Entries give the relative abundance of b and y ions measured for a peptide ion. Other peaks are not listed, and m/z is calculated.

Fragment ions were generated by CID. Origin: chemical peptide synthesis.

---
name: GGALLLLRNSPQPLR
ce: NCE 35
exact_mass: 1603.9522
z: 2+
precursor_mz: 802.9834
mzs: [299.171,385.256,412.255,454.787,484.275,498.303,513.314,525.340,540.817,546.830,597.359,610.367,638.424,653.901,659.385,697.399,710.443,715.928,745.962,774.473,794.525,811.442,908.568,967.543,995.600,1080.627,1092.652,1193.711,1220.711,1306.795,1317.764,1419.879,1430.848]
intensities: [13,18,20,2,3,4,2,21,6,2,6,47,11,6,6,37,9,5,4,29,100,52,22,13,36,4,3,9,81,1,2,4,46]
assignment: ["b4","y3","b5","b9++","y8++","b10++","y4","b6","y9++","b11++","y10++","y5","b7","y11++","b13++","y6","y12++","b14++","y13++","y14++","b8","y7","b9","y8","b10","y9","b11","y10","b12","y11","b13","y12","b14"]

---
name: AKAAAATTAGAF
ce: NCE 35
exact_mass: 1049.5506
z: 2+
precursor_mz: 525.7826
mzs: [166.086,200.139,237.123,271.176,294.145,342.214,343.695,365.182,379.214,407.725,413.251,443.243,466.230,484.288,490.264,567.277,585.336,638.314,686.383,709.352,757.420,780.389,814.442,851.426,885.479]
intensities: [25,6,7,3,7,19,3,10,2,21,39,42,26,73,16,66,25,25,29,16,31,5,32,9,100]
assignment: ["y1","b2","y2","b3","y3","b4","b8++","y4","b9++","b10++","b5","b11++","y5","b6","y11++","y6","b7","y7","b8","y8","b9","y9","b10","y10","b11"]

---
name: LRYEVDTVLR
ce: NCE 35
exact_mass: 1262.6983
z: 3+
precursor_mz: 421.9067
mzs: [175.119,194.139,217.132,244.663,270.192,281.653,288.203,302.177,331.187,351.711,387.271,388.701,416.232,433.256,439.224,488.319,497.764,545.301,562.298,575.814,603.346,661.367,702.414,776.394,877.441]
intensities: [8,2,5,24,18,25,88,34,77,7,42,100,2,3,55,81,6,7,90,3,55,56,2,12,5]
assignment: ["y1","y3++","b3++","y4++","b2","b4++","y2","y5++","b5++","y6++","y3","b6++","y7++","b3","b7++","y4","y8++","b9++","b4","y9++","y5","b5","y6","b6","b7"]

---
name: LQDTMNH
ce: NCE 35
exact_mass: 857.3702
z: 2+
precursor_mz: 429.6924
mzs: [156.077,242.150,270.120,357.177,373.150,401.160,458.225,502.208,589.265,617.235,703.308,745.293]
intensities: [3,42,2,12,16,4,2,12,1,100,4,5]
assignment: ["y1","b2","y2","b3","y6++","y3","b4","y4","b5","y5","b6","y6"]

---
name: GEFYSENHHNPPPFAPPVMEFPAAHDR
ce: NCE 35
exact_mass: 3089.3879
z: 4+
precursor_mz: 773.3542
mzs: [285.143,334.140,358.499,367.818,407.204,423.873,427.205,456.224,470.534,471.725,479.903,482.693,497.203,498.242,502.885,528.926,537.245,551.223,551.908,561.277,569.279,575.587,584.235,586.779,593.628,608.244,625.979,635.306,640.288,656.771,663.993,666.332,673.311,683.832,705.297,709.679,713.278,716.991,719.351,753.823,755.365,760.006,792.885,793.380,809.028,813.400,827.321,836.394,841.411,862.876,865.058,888.737,889.938,911.403,919.759,934.424,938.464,942.443,959.929,964.380,968.782,972.766,995.486,1009.463,1011.796,1064.015,1073.483,1074.983,1101.438,1139.505,1172.552,1213.039,1215.481,1261.565,1269.604,1312.534,1366.657,1401.132,1724.745]
intensities: [2,19,3,1,12,1,6,2,2,5,2,2,2,9,2,3,9,7,4,11,12,6,2,2,11,30,47,4,9,12,5,98,11,42,11,6,6,7,7,13,49,9,3,3,6,20,9,4,18,100,22,5,26,13,11,7,46,19,5,5,10,18,8,76,4,9,15,19,5,62,2,27,28,2,3,1,2,1,3]
assignment: ["y5++","b3","y9+++","b9+++","y7++","y11+++","y3","y12+++","b12+++","y8++","y13+++","b8++","b4","y4","b13+++","y14+++","y9++","b9++","b14+++","y15+++","y5","b15+++","b5","y10++","y16+++","b10++","y17+++","y11++","b17+++","b11++","y18+++","y6","b18+++","y12++","b12++","y19+++","b6","b19+++","y13++","b13++","y20+++","b20+++","y14++","y21+++","b21+++","y7","b7","y22+++","y15++","b15++","b23+++","b24+++","y16++","b16++","y24+++","b25+++","y17++","y8","b17++","b8","y25+++","b26+++","y18++","b18++","y26+++","y19++","y9","b19++","b9","b20++","y10","b21++","b10","b22++","y11","b11","y12","b25++","b15"]

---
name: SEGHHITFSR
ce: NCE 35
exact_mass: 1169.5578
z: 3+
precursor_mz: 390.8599
mzs: [175.119,217.082,255.637,262.151,274.103,312.179,331.156,380.709,381.680,409.219,411.162,449.238,477.749,510.267,542.270,548.221,623.351,760.410]
intensities: [1,20,2,2,4,4,16,11,13,14,2,9,100,28,7,11,5,7]
assignment: ["y1","b2","y4++","y2","b3","y5++","b6++","y6++","b7++","y3","b4","y7++","y8++","y4","y9++","b5","y5","y6"]

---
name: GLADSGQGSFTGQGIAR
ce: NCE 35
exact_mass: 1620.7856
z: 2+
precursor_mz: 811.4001
mzs: [246.156,357.177,359.240,416.262,425.233,444.209,468.749,497.259,501.230,544.320,561.289,589.799,601.342,629.289,633.315,686.310,690.829,702.389,726.347,773.342,849.458,920.411,936.490,993.511,1021.458,1078.480,1121.570,1178.591,1206.539,1263.560,1265.623,1376.644,1380.650,1447.681,1451.687]
intensities: [5,4,4,27,4,5,3,4,2,6,3,3,37,13,9,7,12,36,65,7,30,8,16,100,10,4,9,13,12,9,9,11,3,8,4]
assignment: ["y2","b4","y3","y4","y8++","b5","y9++","y10++","b6","y5","y11++","y12++","y6","b7","y13++","b8","y14++","y7","y15++","b9","y8","b10","y9","y10","b11","b12","y11","y12","b13","b14","y13","b15","y14","b16","y15"]